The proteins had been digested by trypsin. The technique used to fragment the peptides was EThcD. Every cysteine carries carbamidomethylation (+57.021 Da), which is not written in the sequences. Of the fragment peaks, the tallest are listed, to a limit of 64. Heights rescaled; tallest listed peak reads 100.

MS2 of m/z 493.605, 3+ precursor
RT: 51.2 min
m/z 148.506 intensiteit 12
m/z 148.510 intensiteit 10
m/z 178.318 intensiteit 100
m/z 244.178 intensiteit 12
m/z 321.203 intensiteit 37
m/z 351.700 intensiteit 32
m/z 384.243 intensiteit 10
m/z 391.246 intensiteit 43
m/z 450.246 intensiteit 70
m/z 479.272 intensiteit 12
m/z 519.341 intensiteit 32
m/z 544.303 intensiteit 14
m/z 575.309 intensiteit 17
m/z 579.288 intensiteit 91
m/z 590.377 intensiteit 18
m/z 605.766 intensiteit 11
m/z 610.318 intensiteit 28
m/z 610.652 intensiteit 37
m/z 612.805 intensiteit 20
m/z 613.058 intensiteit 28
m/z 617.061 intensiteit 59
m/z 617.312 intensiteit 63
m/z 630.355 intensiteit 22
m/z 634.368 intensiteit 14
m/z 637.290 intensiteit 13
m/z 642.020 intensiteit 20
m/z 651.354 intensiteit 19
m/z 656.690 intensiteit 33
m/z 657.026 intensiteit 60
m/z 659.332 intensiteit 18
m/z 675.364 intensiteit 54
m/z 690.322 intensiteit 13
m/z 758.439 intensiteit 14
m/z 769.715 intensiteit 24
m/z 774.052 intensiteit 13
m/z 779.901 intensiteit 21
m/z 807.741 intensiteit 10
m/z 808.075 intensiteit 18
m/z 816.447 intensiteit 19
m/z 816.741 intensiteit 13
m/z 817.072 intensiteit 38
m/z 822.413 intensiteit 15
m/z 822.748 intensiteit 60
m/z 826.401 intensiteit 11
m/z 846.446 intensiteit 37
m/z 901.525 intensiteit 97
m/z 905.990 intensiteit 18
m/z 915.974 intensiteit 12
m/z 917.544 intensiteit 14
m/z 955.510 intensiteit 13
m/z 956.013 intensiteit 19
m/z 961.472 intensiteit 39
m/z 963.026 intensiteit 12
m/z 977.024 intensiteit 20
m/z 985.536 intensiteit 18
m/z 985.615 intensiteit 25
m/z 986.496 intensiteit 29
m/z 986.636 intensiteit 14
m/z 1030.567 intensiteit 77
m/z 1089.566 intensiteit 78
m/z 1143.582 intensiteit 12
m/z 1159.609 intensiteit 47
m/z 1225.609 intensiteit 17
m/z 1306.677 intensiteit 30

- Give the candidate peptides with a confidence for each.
  RFEEAPVDKFIK
How sure: 99%
Lower-ranked matches: none

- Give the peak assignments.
    917.544 y8
  244.178 z2
  391.246 z3
  519.341 z4
  634.368 z5
  901.525 z8
  1030.567 z9
  1159.609 z10
  1306.677 z11
  321.203 c2
  450.246 c3
  579.288 c4
  846.446 c7
  961.472 c8
  1089.566 c9
  675.364 c11 2+

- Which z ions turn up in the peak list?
  z2, z3, z4, z5, z8, z9, z10 and z11.

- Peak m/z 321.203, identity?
  Ion: c2. m/z: 321.203. Corresponds to the first 2 residues (RF), charge 1+.